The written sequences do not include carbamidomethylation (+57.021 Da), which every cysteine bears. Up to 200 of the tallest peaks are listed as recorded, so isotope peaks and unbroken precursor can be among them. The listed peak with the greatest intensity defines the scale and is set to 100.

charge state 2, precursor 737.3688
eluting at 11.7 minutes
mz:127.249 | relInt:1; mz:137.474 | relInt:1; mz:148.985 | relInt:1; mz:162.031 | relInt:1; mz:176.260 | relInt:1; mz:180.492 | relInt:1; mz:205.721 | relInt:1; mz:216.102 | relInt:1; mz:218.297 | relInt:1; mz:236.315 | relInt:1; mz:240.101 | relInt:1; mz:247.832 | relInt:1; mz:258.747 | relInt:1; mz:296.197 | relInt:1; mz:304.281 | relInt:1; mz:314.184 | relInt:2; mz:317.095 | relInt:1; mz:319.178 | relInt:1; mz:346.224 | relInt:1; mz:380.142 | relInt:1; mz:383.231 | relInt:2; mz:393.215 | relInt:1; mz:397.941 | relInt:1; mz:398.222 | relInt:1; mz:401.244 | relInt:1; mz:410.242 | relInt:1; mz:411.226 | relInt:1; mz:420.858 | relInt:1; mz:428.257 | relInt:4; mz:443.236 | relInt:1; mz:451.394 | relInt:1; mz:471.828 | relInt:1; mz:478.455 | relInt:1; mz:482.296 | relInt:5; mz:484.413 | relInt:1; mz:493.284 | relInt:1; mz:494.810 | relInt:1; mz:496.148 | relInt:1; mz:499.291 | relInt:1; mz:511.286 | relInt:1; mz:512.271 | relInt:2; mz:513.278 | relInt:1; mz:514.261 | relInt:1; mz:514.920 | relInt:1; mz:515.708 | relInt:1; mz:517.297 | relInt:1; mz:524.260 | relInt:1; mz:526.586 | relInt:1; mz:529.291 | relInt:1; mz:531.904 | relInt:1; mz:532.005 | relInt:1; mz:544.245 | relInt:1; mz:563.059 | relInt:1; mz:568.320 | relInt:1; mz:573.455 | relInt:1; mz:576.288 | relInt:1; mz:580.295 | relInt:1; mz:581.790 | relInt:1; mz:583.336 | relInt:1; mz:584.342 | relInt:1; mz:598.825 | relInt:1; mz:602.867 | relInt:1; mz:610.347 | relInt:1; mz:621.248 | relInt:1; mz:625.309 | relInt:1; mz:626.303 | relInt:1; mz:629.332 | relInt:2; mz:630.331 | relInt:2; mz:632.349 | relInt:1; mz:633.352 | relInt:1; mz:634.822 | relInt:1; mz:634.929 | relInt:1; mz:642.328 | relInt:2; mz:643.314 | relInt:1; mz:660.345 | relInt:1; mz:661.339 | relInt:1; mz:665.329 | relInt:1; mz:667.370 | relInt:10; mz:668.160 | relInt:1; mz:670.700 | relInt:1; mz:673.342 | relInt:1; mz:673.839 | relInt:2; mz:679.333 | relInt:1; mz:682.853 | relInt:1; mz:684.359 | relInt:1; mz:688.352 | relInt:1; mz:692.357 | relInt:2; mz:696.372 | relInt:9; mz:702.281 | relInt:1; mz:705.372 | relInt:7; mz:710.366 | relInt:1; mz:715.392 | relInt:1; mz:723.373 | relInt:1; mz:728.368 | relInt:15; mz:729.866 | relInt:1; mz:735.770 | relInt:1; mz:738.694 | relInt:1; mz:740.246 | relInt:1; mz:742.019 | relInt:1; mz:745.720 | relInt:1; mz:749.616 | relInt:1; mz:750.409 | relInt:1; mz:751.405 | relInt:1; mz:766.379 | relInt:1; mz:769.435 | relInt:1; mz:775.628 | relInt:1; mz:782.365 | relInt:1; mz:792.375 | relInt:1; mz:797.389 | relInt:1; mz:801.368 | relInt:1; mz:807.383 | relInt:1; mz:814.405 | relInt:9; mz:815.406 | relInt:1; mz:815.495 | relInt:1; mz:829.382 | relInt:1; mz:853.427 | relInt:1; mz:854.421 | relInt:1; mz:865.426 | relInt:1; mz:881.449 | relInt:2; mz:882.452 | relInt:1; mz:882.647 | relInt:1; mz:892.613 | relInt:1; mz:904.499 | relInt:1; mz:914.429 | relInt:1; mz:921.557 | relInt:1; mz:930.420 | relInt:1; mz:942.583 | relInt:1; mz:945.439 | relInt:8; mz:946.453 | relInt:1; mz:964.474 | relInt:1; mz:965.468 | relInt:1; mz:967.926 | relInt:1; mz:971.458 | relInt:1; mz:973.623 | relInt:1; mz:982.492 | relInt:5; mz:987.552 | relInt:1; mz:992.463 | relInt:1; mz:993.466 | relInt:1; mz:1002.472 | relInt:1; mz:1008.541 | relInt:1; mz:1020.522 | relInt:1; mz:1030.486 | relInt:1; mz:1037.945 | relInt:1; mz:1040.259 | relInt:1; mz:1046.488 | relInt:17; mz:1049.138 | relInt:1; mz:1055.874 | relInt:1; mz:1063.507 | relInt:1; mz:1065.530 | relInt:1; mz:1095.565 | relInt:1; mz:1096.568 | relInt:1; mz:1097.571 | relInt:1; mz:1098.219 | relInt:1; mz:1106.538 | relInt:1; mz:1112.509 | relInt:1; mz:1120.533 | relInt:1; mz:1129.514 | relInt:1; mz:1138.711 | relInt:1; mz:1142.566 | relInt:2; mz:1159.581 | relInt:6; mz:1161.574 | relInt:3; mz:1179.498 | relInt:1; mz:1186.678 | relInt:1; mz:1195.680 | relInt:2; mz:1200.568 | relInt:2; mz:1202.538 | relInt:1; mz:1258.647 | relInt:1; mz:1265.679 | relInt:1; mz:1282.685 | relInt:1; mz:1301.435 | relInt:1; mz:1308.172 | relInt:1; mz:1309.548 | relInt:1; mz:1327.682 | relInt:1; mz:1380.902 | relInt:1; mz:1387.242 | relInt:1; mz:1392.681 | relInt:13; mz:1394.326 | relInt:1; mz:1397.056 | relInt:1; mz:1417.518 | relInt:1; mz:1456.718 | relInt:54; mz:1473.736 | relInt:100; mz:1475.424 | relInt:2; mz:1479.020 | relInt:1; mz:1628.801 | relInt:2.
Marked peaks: y4 (482.30) | y5 +Q (610.35) | y6 +G (667.37) | y7 +M[Oxidation] (814.41) | y8 +M (945.44) | y9 +T (1046.49) | y10 +I (1159.58) | y10²⁺ (580.30) | y11 +V (1258.65) | y12²⁺ +S (673.34) | b2 +QS (216.10) | b4 +VI (428.26) | b5 +T (529.29) | b6 +M (660.35) | b7 +M[Oxidation] (807.38) | b9 +GQ (992.46) | b10 +H (1129.51) | b11 +A (1200.57) | y7-CH4SO (750.41) | y7-NH3 (797.39) | y8-CH4SO (881.45) | y9-CH4SO (982.49) | y10-NH3 (1142.57) | y12-H2O (1327.68) | b4-H2O (410.24) | b4-NH3 (411.23) | b5-H2O (511.29) | b5-NH3 (512.27) | b6-H2O (642.33) | b6-NH3 (643.31) | b10-CH4SO (1065.53) | b10-NH3 (1112.51) | a6 (632.35) | a9 (964.47) | precursor-CH4SO²⁺ (705.37) | precursor-H2O²⁺ (728.37) | precursor (1473.74) | internal-SVIT (401.24) | b5-NH3 M+1 (513.28) | a6 M+1 (633.35) | y7 M+1 (815.41) | y8-CH4SO M+1 (882.45) | b9 M+1 (993.47)
Top hit: QSVITMM[Oxidation]GQHAVR
Probability: 99%
PTMs: oxidation on M7; Monoisotopic mass: 1472.7228 Da; Intensity explained: 58%; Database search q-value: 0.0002; Protein: V-type proton ATPase subunit G (AM587_10006518, W2G8G5); Species: Phytophthora nicotianae

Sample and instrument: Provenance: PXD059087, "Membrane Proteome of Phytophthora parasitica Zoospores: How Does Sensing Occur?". Organism: Phytophthora nicotianae. Digestion: trypsin. Instrument = timsTOF Pro.